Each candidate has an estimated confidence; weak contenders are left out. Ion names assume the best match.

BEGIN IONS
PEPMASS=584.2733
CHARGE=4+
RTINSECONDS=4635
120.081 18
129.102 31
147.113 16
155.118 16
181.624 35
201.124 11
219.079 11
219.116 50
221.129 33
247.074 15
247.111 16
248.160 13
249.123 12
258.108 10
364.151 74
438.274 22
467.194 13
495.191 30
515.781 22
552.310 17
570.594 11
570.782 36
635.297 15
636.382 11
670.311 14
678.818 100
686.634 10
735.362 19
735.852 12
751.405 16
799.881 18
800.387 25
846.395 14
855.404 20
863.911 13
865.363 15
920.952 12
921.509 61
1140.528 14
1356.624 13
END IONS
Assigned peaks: 678.818 y11(2+), 364.151 b3, 570.782 y9(2+), 221.129 a2, 129.102 y1-H2O, 495.191 b4, 800.387 y13(2+)+i, 438.274 y3, 855.404 y14-NH3(2+), 735.362 y12(2+), 120.081 imm(F), 799.881 y13(2+), 147.113 y1, 635.297 y10(2+), 247.074 int(DM), 670.311 y11-NH3(2+), 863.911 y14(2+), 1356.624 y11, 467.194 a4, 249.123 b2, 219.079 int(DM-CO), 201.124 int(IS), 258.108 int(QE)
Rank 1: TFDMIQEISESENKEDYKK
Conf.: 0.99
Chemical formula: C100H156N24O38S | Calculated mass: 2333.0733 Da | Error: -3.9 ppm | Share of listed intensity explained: 62% | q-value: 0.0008 | Order not fixed by the main ion series: T1-F2, S11-D16, Y17-K18

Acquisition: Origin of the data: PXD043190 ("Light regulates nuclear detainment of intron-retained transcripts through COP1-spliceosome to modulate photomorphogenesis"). Species: Arabidopsis thaliana. Recorded for this sample: genotype: DCS1 overexpression (YFP tag); treatment: immunoprecipitation bait DCS1 (YFP tag). The proteins underwent trypsin digestion. The instrument was Orbitrap Fusion, and the fragmentation method was HCD.